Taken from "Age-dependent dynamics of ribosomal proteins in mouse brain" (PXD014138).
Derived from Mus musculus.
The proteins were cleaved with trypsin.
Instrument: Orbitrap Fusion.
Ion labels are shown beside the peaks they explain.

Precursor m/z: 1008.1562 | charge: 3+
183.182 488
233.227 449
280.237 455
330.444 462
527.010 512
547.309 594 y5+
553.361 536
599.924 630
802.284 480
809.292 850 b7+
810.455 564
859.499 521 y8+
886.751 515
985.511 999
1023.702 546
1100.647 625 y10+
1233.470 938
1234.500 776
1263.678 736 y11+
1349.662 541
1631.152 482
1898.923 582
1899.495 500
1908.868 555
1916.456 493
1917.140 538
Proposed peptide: [Gln->pyro-Glu]-QGENEHMPVNNPSTQIYQLQALASELK (prob. 0.60)
Observed mass: 3021.447 Da